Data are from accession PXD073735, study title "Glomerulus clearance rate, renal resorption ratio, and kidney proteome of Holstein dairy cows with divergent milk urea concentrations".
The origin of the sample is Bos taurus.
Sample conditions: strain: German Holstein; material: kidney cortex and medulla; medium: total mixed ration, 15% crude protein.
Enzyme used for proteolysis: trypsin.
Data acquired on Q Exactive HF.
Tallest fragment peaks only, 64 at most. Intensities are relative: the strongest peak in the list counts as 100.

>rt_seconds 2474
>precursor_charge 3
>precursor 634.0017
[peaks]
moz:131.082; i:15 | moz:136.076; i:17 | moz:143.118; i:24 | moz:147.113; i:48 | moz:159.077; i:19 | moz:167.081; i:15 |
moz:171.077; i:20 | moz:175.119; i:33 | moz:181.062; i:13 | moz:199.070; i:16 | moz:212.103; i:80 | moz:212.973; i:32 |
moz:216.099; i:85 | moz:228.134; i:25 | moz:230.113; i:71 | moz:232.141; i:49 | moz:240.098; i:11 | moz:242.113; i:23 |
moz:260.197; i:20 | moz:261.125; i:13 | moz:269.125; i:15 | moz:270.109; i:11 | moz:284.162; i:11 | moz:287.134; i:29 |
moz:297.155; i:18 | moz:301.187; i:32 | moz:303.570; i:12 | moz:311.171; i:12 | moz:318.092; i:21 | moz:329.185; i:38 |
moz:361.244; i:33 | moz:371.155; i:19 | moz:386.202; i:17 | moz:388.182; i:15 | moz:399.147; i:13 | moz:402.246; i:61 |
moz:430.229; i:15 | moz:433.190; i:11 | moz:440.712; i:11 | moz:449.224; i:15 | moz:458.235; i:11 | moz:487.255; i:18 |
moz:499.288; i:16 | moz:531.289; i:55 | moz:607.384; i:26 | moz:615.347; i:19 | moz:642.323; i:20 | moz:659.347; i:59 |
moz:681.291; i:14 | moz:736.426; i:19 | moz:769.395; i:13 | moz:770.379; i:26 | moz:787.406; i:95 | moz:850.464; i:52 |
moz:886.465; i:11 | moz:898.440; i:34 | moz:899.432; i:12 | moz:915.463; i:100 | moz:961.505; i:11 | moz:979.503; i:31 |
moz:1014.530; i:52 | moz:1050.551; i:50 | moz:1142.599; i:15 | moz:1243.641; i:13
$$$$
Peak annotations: {"175.119": "y_1 +R", "232.141": "y_2 +G", "402.246": "y_4 +GL", "531.289": "y_5 +E", "659.347": "y_6 +Q", "787.406": "y_7 +Q", "915.463": "y_8 +Q", "458.235": "y_8++", "1014.530": "y_9 +V", "1142.599": "y_10 +Q", "1243.641": "y_11 +T", "159.077": "b_2 +AS", "230.113": "b_3 +A", "329.185": "b_4 +V", "386.202": "b_5 +G", "499.288": "b_6 +I", "886.465": "b_10", "642.323": "y_6-NH3", "769.395": "y_7-H2O", "770.379": "y_7-NH3", "898.440": "y_8-NH3", "449.224": "y_8-H2O++", "212.103": "b_3-H2O", "311.171": "b_4-H2O", "131.082": "a_2", "301.187": "a_4", "228.134": "internal QV", "388.182": "internal GTTQ", "430.229": "internal TTQV"}
Top candidate: ASAVGIGTTQVQQQEGLGR
Probability: 0.99
PTMs: none; Monoisotopic mass: 1898.9810 Da; Share of listed intensity explained: 56%; Backbone bonds with an ion: 15 of 18; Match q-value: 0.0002; Protein: MICOS complex subunit MIC60 (IMMT, F1MXX0); Taxon: Bos taurus; Neutral mass: 1898.983 Da; Specificity: one end was not made by the enzyme